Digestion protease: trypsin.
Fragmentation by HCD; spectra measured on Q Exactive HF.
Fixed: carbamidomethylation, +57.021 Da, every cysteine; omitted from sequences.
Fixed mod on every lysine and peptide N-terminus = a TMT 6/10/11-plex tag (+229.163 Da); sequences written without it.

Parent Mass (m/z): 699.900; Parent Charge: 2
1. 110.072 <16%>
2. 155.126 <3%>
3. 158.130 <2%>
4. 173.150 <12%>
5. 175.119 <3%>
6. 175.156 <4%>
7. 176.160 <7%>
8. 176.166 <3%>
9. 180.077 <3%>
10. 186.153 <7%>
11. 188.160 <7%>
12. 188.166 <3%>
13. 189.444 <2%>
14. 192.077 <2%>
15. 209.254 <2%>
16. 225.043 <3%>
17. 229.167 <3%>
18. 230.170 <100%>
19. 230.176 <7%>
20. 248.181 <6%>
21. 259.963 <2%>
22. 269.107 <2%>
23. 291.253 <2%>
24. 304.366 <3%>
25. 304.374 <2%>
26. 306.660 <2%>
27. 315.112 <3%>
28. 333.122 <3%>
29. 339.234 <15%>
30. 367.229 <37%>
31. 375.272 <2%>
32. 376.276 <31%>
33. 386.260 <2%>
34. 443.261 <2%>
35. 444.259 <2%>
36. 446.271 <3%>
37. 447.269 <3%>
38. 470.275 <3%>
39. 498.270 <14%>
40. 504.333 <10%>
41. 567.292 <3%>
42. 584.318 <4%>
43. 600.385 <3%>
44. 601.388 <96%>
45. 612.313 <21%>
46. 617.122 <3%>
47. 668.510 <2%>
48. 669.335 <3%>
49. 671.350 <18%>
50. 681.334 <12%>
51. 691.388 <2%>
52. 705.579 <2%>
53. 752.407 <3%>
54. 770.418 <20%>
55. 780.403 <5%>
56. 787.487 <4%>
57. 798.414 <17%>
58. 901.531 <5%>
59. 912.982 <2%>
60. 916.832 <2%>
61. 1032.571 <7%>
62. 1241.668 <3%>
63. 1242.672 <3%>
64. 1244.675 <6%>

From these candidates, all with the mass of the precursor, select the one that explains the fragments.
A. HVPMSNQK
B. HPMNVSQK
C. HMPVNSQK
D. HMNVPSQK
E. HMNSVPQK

E
b and y ions matched in the spectrum: 4 for A, 4 for B, 6 for C, 8 for D and 10 for E.

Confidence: near certain, 99%
Peaks accounted for: 230.170 -> whole tag; 601.388 -> y3; 367.229 -> b1; 376.276 -> y1; 612.313 -> b3; 770.418 -> a5; 798.414 -> b5; 110.072 -> imm(H); 339.234 -> a1; 498.270 -> b2; 681.334 -> b4-H2O; 504.333 -> y2; 1032.571 -> y7; 901.531 -> y6; 780.403 -> b5-H2O; 584.318 -> a3; 787.487 -> y5; 333.122 -> int MNS; 315.112 -> int MNS-H2O; 470.275 -> a2; 691.388 -> p-NH3++